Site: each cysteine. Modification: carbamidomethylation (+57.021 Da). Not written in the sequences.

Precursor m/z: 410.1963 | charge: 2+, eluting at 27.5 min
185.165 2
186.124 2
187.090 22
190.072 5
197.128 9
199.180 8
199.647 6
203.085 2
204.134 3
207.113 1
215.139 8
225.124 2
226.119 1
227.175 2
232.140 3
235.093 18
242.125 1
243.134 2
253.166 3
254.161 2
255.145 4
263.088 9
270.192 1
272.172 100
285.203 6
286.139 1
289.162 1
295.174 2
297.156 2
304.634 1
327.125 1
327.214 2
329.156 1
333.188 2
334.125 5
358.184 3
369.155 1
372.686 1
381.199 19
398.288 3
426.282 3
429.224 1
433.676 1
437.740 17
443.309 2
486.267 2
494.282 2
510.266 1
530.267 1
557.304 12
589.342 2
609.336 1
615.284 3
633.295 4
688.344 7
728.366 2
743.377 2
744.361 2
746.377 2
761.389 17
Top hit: MMAVDPR
Probability correct: 0.95
Mods: none
Chemical formula: C33H58N10O10S2
Bond coverage: 4 of 6
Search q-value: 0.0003
Protein match: Putative ER membrane protein (CTHT_0037980, G0S890)
Location: 307-313
Taxon: Chaetomium thermophilum
Fragment ions:
185.165 2 unassigned
186.124 2 unassigned
187.090 22 unassigned
190.072 5 unassigned
197.128 9 unassigned
199.180 8 unassigned
199.647 6 unassigned
203.085 2 MA internal
204.134 3 unassigned
207.113 1 unassigned
215.139 8 unassigned
225.124 2 unassigned
226.119 1 unassigned
227.175 2 unassigned
232.140 3 unassigned
235.093 18 a2
242.125 1 unassigned
243.134 2 unassigned
253.166 3 unassigned
254.161 2 y2-H2O
255.145 4 y2-NH3
263.088 9 b2
270.192 1 unassigned
272.172 100 y2
285.203 6 unassigned
286.139 1 AVD internal
289.162 1 unassigned
295.174 2 unassigned
297.156 2 unassigned
304.634 1 unassigned
327.125 1 unassigned
327.214 2 unassigned
329.156 1 unassigned
333.188 2 unassigned
334.125 5 b3
358.184 3 unassigned
369.155 1 unassigned
372.686 1 unassigned
381.199 19 unassigned
398.288 3 unassigned
426.282 3 unassigned
429.224 1 unassigned
433.676 1 unassigned
437.740 17 unassigned
443.309 2 unassigned
486.267 2 y4
494.282 2 unassigned
510.266 1 unassigned
530.267 1 unassigned
557.304 12 y5
589.342 2 unassigned
609.336 1 unassigned
615.284 3 unassigned
633.295 4 unassigned
688.344 7 y6
728.366 2 unassigned
743.377 2 unassigned
744.361 2 unassigned
746.377 2 unassigned
761.389 17 unassigned

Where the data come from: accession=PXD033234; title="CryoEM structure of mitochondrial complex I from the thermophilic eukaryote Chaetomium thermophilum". Source organism: Thermochaetoides thermophila. The sample: material: purified mitochondrial complex I. enzyme=trypsin. Instrument: Orbitrap Fusion Lumos, HCD.